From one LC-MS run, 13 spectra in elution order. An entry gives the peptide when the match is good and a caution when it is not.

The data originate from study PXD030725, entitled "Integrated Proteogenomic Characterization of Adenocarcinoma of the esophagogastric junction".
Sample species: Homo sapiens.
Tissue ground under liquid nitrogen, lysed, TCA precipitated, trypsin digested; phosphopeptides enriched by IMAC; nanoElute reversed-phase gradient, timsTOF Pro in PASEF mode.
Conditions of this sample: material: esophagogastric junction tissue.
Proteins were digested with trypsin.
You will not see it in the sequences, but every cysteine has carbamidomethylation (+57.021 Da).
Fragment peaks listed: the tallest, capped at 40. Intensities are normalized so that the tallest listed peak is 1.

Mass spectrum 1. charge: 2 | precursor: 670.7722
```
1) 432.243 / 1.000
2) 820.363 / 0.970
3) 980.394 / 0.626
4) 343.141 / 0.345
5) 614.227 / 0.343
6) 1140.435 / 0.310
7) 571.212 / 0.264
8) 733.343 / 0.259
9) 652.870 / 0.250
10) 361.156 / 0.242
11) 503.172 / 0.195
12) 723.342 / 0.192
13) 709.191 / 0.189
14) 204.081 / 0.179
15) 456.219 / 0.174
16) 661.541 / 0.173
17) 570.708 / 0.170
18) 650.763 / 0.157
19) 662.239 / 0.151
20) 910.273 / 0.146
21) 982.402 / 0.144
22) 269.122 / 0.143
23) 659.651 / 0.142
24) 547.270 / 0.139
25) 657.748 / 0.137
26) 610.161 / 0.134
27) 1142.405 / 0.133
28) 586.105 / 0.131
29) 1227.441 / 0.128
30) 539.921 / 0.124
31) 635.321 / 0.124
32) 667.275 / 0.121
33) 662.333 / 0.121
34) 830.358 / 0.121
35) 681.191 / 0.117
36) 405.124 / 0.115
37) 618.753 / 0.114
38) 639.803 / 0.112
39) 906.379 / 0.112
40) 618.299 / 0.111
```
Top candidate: LSCCSDADPSTK, 99%
Explained intensity: 55%
Bond coverage: 8 of 11
Interpreted peaks: 343.141 = b3-H2O+; 361.156 = b3+; 432.243 = y4+; 503.172 = b4-H2O+; 547.270 = y5+; 570.708 = y10++; 614.227 = y11++; 618.299 = y6+; 733.343 = y7+; 820.363 = y8+; 980.394 = y9+; 1140.435 = y10+; 1227.441 = y11+

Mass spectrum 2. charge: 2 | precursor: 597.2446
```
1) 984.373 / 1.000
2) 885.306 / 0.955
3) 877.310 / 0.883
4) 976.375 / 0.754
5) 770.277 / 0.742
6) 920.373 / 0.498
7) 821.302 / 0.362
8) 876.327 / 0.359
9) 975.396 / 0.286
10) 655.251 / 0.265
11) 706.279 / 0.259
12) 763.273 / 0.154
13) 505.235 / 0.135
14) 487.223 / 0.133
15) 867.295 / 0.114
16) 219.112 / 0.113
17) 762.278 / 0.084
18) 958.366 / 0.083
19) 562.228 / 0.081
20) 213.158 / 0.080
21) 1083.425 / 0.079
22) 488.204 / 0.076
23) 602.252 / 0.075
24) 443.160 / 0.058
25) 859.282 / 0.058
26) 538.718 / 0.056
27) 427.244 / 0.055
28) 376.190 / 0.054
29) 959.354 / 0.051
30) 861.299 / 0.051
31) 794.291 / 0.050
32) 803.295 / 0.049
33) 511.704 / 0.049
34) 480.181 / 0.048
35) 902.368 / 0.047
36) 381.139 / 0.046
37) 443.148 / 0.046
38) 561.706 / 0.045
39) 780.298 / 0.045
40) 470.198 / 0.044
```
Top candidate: AFVNCD(-h2o)ENSR, 65%; else AFVNCDE(-h2o)NSR, 20%
Same sequence; the site is what is uncertain.
Interpreted peaks, taking the likeliest candidate: 219.112 = b2+; 376.190 = y3+; 487.223 = y4-H2O+; 488.204 = y8++; 505.235 = y4+; 602.252 = y5+; 762.278 = y6+; 876.327 = y7+; 958.366 = y8-NH3+; 975.396 = y8+

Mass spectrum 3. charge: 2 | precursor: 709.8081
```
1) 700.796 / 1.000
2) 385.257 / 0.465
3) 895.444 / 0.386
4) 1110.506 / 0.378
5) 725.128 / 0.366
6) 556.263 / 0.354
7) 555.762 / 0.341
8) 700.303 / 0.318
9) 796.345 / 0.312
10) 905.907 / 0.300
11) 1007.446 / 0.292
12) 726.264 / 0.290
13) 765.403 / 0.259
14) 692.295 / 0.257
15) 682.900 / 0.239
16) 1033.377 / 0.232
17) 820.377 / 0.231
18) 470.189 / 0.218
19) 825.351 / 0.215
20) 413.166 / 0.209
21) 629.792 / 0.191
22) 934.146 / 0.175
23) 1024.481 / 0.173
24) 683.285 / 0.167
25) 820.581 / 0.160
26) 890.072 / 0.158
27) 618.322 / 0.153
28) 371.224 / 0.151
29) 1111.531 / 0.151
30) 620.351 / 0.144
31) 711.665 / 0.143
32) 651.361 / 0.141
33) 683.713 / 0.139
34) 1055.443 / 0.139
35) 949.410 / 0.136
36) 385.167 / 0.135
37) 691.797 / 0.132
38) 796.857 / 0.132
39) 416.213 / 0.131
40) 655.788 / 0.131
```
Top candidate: (+26)-ADAEGESDLENSR, 35%; else CFSEENHEPLR at M+1, 15%
More than one peptide fits the precursor and some of the fragments.
Interpreted peaks, taking the likeliest candidate: 413.166 = b4+; 470.189 = b5+; 618.322 = y5+; 700.796 = parent-H2O++; 820.377 = y7+; 949.410 = y8+

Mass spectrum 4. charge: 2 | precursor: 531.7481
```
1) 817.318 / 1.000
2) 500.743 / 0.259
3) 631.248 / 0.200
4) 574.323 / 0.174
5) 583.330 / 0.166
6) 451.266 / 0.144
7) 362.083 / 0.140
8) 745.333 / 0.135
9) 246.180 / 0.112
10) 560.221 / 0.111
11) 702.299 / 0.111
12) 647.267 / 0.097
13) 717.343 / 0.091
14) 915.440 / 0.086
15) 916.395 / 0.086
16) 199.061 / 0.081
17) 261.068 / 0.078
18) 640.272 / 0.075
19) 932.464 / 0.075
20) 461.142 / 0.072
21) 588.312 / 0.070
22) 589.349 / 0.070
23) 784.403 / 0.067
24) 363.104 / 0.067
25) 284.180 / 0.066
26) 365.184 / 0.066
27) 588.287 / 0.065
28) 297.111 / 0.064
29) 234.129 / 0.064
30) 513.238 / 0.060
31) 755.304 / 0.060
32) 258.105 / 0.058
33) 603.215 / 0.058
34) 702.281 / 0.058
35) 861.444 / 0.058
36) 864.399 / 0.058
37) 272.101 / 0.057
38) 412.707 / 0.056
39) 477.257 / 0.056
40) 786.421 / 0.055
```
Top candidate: M(ox)ME(-h2o)VAAADVK, 55%; else MM(ox)E(-h2o)VAAADVK, 25%
Same sequence; the site is what is uncertain.
Interpreted peaks, taking the likeliest candidate: 246.180 = y2+; 261.068 = b2-H2O+; 560.221 = b5+; 574.323 = y6+; 631.248 = b6+; 702.299 = b7+; 817.318 = b8+; 916.395 = b9+

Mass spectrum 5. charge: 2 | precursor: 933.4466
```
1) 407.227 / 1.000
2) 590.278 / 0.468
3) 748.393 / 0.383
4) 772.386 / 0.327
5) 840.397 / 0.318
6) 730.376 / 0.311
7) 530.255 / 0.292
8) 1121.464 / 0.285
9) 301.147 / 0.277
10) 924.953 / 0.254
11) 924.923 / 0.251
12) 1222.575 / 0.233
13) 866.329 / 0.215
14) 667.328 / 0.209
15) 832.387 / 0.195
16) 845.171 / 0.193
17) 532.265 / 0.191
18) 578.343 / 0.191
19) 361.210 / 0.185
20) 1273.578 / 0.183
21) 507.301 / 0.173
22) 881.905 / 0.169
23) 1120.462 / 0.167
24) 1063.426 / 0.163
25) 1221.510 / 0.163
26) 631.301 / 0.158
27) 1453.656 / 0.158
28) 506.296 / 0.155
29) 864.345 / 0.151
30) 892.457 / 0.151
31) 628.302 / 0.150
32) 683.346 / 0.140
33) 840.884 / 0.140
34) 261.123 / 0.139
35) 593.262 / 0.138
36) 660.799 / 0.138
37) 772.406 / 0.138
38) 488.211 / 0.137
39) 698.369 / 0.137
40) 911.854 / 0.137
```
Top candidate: SVNLTEQN(deam)SNNSAVPYK, 55%; else SVNLTEQ(deam)NSNNSAVPYK, 10%; else SVNLTEQNSN(deam)NSAVPYK, 5%; else SVNLTEQNSNN(deam)SAVPYK, 5%
Same sequence; the site is what is uncertain.
Interpreted peaks, taking the likeliest candidate: 301.147 = b3+; 407.227 = y3+; 506.296 = y4+; 772.386 = b7+; 840.397 = y15++; 892.457 = y8+; 924.923 = parent-NH3++; 1222.575 = y11+

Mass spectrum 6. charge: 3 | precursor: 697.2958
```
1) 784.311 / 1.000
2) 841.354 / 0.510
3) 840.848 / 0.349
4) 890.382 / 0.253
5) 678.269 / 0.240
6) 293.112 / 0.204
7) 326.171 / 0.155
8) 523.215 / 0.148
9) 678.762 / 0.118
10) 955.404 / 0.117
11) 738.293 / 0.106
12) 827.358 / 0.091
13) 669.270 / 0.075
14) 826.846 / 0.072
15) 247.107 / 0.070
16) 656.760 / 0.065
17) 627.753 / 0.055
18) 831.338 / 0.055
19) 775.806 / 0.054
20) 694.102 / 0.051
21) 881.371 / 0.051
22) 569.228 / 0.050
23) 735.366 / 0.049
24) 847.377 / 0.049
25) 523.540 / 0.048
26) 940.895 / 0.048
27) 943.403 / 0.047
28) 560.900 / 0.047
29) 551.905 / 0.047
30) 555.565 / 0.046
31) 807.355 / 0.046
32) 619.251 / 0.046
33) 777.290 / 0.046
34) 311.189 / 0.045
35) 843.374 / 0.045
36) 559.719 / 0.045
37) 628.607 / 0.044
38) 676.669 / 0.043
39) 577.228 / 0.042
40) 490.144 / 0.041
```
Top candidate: HGEGGHYHYDTTPDIVEY, 90%
Explained intensity: 66%
Bond coverage: 7 of 17
Interpreted peaks: 293.112 = y2-H2O+; 326.171 = internal PDI; 577.228 = b10++; 627.753 = b11++; 669.270 = b12-H2O++; 678.269 = b12++; 735.366 = y6+; 738.293 = b7+; 784.311 = b14++; 840.848 = b15++; 841.354 = b15++ iso1; 881.371 = b16-H2O++; 890.382 = b16++

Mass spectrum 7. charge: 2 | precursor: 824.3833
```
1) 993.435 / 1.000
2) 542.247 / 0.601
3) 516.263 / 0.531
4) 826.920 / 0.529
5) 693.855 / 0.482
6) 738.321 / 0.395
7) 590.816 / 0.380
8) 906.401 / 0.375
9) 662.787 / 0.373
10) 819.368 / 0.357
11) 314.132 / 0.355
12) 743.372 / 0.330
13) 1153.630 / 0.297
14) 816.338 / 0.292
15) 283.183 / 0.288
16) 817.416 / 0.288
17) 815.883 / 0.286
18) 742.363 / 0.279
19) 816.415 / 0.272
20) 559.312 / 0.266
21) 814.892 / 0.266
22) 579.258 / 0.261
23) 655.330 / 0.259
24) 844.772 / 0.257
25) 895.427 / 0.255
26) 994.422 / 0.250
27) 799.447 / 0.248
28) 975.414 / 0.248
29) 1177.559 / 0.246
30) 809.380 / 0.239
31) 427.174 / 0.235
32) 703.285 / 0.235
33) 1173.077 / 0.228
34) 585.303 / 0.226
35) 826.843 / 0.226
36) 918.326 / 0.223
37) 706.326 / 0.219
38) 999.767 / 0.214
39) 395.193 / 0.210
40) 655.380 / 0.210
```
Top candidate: no reliable match

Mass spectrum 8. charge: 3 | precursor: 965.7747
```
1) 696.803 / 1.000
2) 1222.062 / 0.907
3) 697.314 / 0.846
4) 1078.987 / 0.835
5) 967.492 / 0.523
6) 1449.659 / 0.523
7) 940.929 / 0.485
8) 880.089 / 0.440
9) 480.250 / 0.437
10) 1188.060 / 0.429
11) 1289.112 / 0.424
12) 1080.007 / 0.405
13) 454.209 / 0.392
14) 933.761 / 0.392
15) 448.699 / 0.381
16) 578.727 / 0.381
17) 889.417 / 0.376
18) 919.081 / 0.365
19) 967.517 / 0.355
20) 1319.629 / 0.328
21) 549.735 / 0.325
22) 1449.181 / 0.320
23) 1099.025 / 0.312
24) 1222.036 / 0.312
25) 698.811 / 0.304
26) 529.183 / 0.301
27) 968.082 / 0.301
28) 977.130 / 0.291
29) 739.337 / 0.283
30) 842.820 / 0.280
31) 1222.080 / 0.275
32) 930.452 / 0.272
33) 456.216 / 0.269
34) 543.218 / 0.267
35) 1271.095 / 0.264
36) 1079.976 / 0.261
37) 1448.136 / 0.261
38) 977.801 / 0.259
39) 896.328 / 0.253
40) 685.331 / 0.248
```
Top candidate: PCPVPSTPPTPSPSTPPTPSPSCCHPR, 60%
Interpreted peaks: 454.209 = b4+; 696.803 = y12++; 739.337 = b7+; 896.328 = y7-NH3+; 1078.987 = y20++; 1271.095 = y24++; 1319.629 = y25++

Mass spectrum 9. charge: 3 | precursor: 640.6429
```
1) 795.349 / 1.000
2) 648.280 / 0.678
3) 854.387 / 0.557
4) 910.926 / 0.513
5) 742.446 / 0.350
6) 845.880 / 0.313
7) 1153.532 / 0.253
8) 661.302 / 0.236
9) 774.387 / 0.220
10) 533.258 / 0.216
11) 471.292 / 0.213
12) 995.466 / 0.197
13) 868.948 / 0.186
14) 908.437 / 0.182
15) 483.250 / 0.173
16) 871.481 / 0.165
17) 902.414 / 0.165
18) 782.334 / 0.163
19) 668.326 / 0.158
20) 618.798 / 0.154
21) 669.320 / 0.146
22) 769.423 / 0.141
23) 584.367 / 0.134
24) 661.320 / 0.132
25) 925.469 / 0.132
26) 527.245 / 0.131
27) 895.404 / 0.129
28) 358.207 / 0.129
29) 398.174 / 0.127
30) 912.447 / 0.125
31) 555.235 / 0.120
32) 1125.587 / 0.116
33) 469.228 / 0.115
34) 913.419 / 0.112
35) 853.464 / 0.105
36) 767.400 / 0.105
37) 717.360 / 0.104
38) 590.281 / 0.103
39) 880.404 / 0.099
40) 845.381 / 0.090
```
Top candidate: VLN(-nh3)NMEIGASLFDEEGAK, 20%; else VLNN(-nh3)MEIGASLFDEEGAK, 20%
Same sequence; the site is what is uncertain.
Interpreted peaks, taking the likeliest candidate: 398.174 = y7++; 533.258 = y5+; 618.798 = y12++; 648.280 = y6+; 795.349 = y7+; 845.381 = y16-H2O++; 845.880 = y16-NH3++; 854.387 = y16++; 902.414 = y17-NH3++; 908.437 = y8+; 910.926 = y17++; 995.466 = y9+

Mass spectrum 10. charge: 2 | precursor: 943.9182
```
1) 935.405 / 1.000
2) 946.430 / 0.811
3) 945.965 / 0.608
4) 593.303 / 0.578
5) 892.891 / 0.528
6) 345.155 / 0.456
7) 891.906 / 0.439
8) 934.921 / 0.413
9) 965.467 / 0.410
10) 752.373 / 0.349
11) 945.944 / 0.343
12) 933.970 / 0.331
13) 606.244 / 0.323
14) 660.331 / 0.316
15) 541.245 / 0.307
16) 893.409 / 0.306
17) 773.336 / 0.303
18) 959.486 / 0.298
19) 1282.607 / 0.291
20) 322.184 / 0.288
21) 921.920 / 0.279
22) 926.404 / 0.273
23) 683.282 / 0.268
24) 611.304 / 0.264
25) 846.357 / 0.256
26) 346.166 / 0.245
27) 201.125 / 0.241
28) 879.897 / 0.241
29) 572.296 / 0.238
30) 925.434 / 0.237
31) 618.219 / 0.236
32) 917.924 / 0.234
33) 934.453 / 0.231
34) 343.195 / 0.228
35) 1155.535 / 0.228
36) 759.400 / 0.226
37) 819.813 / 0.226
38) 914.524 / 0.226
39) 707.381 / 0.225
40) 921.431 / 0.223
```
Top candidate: VMNMEESTN(deam)GSLAAEFR, 40%
Interpreted peaks: 322.184 = y2+; 343.195 = internal SLAA; 345.155 = b3+; 593.303 = y5+; 934.921 = parent-H2O++; 935.405 = parent-NH3++; 965.467 = y9+; 1282.607 = y12+

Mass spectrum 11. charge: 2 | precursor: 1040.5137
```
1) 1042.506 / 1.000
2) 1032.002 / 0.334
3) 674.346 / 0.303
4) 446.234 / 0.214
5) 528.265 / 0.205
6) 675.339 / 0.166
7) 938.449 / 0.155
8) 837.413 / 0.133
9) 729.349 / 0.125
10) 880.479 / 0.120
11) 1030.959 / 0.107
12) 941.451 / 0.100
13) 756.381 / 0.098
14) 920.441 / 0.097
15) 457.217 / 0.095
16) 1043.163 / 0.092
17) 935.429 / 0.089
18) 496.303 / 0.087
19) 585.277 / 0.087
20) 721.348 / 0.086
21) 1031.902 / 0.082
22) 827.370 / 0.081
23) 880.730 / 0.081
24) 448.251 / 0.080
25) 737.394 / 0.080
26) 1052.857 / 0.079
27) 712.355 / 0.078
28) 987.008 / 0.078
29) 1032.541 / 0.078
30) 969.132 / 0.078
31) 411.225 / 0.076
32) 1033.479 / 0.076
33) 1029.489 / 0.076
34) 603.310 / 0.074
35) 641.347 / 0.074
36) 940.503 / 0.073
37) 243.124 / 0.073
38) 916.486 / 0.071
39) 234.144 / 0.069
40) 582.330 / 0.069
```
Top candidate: AGLTVANEADSLTYDIANNK, 85%
Explained intensity: 27%
Bond coverage: 6 of 19
Interpreted peaks: 446.234 = y4+; 674.346 = y6+; 756.381 = b8+; 837.413 = y7+; 920.441 = y8-H2O+; 938.449 = y8+; 1029.489 = b11+; 1032.002 = parent-NH3++

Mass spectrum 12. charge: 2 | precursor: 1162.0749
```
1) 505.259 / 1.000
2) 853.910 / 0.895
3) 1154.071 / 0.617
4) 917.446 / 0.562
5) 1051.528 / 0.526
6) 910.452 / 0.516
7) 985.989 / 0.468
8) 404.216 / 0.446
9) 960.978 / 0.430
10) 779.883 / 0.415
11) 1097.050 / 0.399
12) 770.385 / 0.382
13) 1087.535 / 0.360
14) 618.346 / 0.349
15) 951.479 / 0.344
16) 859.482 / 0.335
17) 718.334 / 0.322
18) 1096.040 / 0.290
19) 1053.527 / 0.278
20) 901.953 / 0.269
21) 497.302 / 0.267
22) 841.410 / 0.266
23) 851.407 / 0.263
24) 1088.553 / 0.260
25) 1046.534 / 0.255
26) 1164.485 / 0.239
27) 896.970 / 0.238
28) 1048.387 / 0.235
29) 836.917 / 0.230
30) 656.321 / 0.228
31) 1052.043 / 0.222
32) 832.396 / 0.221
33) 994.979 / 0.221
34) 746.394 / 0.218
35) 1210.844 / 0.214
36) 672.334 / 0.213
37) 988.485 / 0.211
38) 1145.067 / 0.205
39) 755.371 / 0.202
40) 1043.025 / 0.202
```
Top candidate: FAAEHTIFASNTSSLQITSIAN, 90%
Explained intensity: 41%
Bond coverage: 10 of 21
Interpreted peaks: 404.216 = y4+; 505.259 = y5+; 618.346 = y6+; 746.394 = y7+; 770.385 = b7+; 859.482 = y8+; 917.446 = b8+; 951.479 = b18-H2O++; 988.485 = b9+; 994.979 = b19-H2O++; 1051.528 = b20-H2O++; 1052.043 = b20-NH3++; 1087.535 = b21-NH3++; 1088.553 = y21++; 1096.040 = b21++

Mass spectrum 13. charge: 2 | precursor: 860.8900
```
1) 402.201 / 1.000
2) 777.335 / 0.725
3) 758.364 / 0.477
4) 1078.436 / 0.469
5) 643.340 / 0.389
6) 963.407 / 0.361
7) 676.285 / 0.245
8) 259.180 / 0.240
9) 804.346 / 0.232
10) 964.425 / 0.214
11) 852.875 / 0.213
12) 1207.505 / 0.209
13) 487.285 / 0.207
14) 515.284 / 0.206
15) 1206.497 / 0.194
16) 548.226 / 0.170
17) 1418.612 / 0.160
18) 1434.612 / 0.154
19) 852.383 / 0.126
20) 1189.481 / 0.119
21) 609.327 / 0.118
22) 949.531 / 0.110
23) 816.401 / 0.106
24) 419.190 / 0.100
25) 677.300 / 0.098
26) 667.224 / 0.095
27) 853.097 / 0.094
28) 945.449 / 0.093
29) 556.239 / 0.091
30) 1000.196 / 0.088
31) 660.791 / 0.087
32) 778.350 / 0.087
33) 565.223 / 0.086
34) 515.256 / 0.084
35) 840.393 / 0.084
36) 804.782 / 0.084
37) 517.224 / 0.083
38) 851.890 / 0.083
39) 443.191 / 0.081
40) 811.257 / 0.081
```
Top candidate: (+26)-IFDLQDWTQEDER, 85%
Explained intensity: 69%
Bond coverage: 9 of 12
Interpreted peaks: 259.180 = a2+; 402.201 = b3+; 419.190 = y3+; 487.285 = a4+; 515.284 = b4+; 548.226 = y4+; 643.340 = b5+; 676.285 = y5+; 758.364 = b6+; 777.335 = y6+; 851.890 = parent-H2O++; 852.383 = parent-NH3++; 963.407 = y7+; 1078.436 = y8+; 1189.481 = y9-NH3+; 1206.497 = y9+; 1207.505 = y9+ iso1; 1434.612 = y11+